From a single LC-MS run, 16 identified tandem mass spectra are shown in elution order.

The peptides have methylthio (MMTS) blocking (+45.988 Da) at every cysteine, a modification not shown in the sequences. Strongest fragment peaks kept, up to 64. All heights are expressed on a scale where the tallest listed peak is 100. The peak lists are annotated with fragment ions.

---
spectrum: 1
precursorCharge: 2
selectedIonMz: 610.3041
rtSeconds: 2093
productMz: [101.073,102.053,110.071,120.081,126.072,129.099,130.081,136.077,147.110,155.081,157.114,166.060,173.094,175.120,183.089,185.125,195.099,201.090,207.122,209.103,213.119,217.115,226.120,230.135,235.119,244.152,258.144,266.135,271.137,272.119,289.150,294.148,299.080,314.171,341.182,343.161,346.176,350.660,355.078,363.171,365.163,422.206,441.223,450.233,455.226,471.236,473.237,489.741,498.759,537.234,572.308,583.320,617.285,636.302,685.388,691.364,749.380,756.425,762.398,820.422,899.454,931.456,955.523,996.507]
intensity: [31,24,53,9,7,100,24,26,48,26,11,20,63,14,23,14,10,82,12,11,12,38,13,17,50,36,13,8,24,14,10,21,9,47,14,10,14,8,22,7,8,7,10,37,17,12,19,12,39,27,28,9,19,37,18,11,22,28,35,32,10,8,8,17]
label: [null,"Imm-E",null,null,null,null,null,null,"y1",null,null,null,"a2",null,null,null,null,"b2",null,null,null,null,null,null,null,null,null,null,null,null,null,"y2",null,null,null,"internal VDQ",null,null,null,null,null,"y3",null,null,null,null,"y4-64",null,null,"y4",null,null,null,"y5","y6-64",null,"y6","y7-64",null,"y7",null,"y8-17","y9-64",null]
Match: AEAQAIVDQM[+15.9949]K, probability 0.99

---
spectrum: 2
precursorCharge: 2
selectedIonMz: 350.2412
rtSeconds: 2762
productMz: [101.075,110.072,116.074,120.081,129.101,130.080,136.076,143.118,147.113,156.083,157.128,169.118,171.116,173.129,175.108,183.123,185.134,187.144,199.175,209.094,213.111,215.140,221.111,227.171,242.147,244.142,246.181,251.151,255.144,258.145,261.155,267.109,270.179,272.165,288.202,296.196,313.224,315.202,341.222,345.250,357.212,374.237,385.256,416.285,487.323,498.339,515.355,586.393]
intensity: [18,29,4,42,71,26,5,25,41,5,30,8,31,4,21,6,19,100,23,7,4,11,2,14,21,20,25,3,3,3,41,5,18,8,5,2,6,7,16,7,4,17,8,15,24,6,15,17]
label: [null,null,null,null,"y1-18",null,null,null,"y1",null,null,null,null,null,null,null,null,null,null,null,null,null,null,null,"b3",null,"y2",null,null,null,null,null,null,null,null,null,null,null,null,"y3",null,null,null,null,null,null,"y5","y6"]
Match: IAGLVVK, probability 0.90

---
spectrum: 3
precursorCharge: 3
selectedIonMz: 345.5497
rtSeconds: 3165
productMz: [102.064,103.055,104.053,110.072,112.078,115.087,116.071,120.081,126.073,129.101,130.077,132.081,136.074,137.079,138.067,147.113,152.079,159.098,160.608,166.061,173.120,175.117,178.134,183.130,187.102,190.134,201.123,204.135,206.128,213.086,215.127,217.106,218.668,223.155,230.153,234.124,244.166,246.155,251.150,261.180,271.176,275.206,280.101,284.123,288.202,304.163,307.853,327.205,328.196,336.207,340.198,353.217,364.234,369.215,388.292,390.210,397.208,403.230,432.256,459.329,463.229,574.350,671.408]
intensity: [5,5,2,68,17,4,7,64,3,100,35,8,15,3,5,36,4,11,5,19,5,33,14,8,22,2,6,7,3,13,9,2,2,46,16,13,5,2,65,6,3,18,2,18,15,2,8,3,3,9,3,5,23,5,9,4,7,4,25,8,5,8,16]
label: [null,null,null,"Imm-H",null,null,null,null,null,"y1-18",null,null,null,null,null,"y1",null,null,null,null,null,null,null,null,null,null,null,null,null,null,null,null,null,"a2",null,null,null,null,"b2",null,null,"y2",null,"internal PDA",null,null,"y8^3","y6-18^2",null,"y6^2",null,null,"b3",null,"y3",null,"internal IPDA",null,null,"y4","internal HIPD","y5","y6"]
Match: IHIPDALKK, probability 0.99

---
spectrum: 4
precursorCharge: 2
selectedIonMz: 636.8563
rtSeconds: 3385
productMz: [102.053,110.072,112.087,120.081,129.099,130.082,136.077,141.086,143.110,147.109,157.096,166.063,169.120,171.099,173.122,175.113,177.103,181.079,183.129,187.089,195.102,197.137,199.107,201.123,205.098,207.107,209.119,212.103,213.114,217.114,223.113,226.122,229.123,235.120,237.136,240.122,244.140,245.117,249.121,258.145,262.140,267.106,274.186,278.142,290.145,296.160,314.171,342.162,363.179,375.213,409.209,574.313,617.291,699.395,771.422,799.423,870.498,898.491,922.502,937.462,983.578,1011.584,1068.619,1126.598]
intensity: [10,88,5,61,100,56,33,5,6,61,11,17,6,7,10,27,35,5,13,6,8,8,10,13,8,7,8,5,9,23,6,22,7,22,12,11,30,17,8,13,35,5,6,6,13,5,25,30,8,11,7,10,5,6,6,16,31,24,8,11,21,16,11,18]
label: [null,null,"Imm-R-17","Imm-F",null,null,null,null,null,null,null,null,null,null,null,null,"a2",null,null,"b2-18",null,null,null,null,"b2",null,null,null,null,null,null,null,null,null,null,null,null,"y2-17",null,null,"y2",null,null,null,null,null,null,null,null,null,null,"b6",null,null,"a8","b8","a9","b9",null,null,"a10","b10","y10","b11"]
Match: GFGGVRPQVIDK, probability 0.99

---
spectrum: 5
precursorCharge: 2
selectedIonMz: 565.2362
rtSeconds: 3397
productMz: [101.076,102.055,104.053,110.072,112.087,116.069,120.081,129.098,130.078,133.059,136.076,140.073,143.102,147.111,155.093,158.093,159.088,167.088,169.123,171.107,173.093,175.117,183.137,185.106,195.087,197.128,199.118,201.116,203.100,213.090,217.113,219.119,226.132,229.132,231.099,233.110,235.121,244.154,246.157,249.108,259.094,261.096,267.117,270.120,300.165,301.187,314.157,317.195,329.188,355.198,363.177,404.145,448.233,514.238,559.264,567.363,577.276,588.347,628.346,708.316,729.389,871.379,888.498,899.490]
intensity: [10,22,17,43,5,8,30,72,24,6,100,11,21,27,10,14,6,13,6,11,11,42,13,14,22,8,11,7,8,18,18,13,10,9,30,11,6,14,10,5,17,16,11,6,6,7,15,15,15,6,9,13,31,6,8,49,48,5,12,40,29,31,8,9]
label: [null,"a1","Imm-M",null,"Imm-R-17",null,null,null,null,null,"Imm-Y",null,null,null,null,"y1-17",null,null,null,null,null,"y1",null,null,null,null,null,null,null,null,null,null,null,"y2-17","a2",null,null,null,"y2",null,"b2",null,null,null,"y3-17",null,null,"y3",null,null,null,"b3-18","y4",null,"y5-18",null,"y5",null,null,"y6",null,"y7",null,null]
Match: EEYMEMAAR, probability 0.99

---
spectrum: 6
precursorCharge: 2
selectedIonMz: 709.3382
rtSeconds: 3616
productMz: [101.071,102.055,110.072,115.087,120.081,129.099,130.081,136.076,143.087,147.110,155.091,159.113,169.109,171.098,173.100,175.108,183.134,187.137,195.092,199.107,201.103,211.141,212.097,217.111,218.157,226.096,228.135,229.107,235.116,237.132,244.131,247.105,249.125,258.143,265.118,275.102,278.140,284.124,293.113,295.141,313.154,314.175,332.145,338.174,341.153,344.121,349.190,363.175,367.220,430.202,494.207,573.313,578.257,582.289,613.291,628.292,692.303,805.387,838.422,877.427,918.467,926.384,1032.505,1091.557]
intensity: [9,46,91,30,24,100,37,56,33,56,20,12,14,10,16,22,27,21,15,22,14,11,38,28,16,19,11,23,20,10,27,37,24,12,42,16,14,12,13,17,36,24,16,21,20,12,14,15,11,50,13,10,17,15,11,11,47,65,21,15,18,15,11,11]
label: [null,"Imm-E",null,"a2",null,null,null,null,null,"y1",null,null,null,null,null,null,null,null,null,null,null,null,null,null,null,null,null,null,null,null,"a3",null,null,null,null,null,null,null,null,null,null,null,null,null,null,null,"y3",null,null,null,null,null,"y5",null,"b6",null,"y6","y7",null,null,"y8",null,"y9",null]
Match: AAENNLLNNDMAK, probability 0.99

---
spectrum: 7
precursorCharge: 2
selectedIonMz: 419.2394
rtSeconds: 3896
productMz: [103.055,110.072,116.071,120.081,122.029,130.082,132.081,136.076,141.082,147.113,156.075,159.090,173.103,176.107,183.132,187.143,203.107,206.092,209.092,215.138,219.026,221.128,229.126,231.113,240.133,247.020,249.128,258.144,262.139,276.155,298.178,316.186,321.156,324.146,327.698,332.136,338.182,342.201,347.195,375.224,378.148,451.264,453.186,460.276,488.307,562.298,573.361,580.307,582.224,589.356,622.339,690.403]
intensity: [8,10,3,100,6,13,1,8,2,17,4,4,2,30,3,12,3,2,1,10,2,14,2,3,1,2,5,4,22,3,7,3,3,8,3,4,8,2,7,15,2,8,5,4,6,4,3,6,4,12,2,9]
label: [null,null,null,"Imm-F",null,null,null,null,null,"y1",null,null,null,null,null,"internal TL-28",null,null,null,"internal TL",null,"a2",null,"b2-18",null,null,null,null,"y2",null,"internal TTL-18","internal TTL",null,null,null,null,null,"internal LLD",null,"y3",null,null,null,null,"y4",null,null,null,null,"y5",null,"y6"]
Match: FTTLLDK, probability 0.99

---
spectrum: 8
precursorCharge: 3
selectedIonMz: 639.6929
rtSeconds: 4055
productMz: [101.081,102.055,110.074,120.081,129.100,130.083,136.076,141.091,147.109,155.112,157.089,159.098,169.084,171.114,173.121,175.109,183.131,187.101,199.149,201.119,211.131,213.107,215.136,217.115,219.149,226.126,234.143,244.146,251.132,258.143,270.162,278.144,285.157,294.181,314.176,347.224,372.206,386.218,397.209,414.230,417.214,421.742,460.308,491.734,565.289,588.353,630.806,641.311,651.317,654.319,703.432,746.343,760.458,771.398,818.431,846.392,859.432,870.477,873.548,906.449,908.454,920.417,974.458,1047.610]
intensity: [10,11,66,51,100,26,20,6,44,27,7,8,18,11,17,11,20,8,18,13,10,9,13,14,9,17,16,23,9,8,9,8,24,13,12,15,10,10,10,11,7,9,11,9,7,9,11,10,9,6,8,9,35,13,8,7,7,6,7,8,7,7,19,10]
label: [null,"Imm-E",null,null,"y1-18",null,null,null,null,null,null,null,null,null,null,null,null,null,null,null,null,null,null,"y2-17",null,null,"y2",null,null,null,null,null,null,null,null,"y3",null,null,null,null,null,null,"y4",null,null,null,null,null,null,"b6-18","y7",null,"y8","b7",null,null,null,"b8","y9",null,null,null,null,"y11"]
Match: GKNDKEVVSSLGSGVIISK, probability 0.90

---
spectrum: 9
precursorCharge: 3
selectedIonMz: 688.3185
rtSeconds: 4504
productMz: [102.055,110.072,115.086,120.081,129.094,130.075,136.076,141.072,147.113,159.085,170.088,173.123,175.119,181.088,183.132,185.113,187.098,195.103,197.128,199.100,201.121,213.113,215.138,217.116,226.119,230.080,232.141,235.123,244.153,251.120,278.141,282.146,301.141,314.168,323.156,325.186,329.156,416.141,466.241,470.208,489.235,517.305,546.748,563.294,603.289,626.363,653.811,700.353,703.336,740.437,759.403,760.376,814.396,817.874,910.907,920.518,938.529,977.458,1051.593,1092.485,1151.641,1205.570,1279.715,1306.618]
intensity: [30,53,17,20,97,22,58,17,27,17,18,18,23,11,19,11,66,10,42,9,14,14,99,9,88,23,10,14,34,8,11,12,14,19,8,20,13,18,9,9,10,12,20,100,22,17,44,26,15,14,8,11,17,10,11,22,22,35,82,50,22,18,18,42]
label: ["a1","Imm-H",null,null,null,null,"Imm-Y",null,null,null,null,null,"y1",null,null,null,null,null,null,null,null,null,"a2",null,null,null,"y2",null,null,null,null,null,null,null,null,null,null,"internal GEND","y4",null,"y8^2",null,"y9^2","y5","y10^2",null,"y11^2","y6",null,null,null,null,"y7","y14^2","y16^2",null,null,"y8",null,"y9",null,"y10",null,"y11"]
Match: EIGENDVTIDYNHPYAGR, probability 0.99

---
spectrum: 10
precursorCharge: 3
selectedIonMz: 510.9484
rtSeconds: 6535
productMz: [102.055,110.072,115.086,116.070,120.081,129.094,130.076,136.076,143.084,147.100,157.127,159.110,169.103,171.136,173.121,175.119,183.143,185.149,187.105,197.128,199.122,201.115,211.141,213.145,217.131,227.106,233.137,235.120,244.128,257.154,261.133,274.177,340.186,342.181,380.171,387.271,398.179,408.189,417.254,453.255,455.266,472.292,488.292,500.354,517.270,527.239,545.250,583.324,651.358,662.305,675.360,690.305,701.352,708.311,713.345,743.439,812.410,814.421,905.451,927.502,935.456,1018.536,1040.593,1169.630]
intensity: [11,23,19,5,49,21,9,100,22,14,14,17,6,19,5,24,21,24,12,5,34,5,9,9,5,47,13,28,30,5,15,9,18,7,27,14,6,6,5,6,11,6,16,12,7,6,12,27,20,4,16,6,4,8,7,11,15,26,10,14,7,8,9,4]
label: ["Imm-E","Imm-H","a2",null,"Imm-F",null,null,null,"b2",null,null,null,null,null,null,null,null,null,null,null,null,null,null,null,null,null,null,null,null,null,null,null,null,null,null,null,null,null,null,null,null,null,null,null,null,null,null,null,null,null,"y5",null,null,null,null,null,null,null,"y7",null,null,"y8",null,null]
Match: AAAISVLTEPHFFK, probability 0.90

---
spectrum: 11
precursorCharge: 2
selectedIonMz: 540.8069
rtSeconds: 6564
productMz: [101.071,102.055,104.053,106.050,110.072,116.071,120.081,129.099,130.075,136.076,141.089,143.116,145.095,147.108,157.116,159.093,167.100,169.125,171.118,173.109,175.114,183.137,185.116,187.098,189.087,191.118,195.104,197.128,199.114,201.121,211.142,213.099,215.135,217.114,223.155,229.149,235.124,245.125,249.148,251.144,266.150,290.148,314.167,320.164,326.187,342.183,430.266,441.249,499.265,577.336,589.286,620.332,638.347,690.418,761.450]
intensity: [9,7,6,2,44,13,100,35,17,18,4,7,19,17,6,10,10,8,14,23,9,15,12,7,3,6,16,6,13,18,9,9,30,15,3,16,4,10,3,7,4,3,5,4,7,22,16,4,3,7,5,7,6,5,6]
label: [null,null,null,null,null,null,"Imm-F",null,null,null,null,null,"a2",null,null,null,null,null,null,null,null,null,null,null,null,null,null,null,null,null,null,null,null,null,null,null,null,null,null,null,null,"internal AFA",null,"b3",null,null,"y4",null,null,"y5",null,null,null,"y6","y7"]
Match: TAFAIFPSVK, probability 0.90

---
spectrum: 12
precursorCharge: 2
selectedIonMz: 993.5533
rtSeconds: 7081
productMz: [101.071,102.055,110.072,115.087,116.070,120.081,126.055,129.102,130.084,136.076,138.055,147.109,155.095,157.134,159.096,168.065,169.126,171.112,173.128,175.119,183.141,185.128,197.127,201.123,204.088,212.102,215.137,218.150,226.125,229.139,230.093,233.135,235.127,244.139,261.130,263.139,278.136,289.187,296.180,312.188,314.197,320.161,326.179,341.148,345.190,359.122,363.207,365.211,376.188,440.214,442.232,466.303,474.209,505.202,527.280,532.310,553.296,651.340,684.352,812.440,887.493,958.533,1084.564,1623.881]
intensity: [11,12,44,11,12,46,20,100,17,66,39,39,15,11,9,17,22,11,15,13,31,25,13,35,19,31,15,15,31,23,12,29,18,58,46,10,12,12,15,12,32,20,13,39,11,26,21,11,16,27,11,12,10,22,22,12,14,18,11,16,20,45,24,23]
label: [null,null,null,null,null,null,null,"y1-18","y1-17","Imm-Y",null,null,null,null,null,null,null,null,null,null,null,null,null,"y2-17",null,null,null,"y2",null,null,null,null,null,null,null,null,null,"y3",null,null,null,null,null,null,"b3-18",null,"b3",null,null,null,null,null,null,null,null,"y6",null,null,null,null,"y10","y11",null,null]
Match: AKYPNLDLIAGNIATAAAAK, probability 0.90

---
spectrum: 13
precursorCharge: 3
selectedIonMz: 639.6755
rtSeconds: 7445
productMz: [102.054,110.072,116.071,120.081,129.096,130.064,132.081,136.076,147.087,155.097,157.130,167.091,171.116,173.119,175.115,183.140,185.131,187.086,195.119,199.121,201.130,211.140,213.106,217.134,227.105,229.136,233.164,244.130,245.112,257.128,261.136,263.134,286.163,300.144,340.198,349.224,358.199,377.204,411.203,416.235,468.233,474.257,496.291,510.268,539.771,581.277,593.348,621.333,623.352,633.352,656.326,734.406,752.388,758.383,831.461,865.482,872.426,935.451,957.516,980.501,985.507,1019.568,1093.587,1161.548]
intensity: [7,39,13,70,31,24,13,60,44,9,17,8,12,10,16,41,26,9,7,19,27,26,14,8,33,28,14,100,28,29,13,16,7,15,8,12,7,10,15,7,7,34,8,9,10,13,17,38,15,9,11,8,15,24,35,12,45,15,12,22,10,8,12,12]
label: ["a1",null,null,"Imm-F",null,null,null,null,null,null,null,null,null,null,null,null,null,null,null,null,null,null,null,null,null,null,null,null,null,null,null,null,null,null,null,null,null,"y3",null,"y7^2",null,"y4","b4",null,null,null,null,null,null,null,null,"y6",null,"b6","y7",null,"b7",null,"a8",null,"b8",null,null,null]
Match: ERPLFDNLTPIFPTEK, probability 0.99

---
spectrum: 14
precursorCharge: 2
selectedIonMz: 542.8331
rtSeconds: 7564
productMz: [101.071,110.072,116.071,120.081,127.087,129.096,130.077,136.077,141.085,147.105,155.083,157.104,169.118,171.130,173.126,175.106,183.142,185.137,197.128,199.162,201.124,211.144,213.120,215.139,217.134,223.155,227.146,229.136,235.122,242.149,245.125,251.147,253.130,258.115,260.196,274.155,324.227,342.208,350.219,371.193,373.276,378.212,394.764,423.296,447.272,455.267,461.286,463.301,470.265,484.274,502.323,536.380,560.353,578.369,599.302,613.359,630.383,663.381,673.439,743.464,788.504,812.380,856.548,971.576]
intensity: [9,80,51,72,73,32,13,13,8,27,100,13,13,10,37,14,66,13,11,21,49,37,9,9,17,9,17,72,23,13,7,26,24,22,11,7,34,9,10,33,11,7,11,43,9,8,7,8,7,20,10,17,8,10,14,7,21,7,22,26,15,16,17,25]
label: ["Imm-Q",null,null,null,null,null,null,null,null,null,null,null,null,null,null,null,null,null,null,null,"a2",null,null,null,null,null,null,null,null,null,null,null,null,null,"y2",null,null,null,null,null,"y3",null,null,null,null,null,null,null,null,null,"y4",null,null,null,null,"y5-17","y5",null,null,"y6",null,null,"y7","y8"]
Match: IDIIQEIIK, probability 0.90

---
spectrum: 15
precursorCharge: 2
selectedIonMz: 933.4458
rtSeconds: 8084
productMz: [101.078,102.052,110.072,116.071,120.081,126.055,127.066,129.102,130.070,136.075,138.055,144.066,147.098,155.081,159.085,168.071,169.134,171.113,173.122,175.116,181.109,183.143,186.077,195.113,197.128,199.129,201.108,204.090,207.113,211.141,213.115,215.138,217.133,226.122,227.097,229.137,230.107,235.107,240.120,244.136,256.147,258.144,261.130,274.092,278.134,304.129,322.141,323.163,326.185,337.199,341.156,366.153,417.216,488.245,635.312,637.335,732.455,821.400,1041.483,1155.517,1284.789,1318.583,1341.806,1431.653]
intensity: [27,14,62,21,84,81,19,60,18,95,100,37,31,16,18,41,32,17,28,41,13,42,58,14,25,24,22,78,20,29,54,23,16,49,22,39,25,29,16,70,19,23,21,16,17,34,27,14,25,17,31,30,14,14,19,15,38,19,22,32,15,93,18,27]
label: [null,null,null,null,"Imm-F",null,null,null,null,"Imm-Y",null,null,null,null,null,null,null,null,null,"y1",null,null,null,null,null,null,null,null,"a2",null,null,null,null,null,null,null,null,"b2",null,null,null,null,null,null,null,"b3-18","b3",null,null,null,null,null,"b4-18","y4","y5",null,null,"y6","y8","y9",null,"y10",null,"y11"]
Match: YASLIYNGYWFSPER, probability 0.99

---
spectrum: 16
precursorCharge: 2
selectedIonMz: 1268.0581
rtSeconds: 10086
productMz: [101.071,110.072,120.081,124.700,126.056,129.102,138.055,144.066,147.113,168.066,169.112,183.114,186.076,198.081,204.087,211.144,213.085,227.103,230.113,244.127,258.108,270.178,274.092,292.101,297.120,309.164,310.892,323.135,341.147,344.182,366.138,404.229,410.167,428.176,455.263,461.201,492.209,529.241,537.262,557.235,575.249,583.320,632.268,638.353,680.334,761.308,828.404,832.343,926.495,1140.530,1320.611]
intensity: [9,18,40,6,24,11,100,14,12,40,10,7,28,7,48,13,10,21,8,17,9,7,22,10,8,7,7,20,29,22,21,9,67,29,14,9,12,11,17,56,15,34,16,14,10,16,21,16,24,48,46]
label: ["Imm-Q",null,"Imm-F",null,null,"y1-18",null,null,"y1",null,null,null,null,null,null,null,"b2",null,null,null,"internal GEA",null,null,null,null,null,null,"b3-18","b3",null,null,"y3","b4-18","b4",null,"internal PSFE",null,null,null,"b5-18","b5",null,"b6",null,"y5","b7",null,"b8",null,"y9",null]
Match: [-17.0265]-QTQSFGEAFATPM[+15.9949]PSFEEFWAK, probability 0.99

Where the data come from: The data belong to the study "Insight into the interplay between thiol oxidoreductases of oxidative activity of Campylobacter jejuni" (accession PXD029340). The biological source of the sample is Campylobacter jejuni subsp. jejuni 81116. The study characterises the oxidative Dsb disulfide-bond system of Campylobacter jejuni, combining structural and biochemical work on two monomeric DsbA proteins. Comparative proteomics of periplasmic extracts compared wild-type cells with a double mutant lacking DsbA1 and C8J_1298, with three biological replicates each, to identify Dsb substrates. Sample conditions: strain: 81116; genome: CP000814; material: cells; extract: periplasmic proteins (osmotic shock, TCA precipitation); medium: BHI with 5% fetal bovine serum; time: 16-18 h; setting: microaerobic, 37 °C. Digest: trypsin. Data were collected on Q Exactive.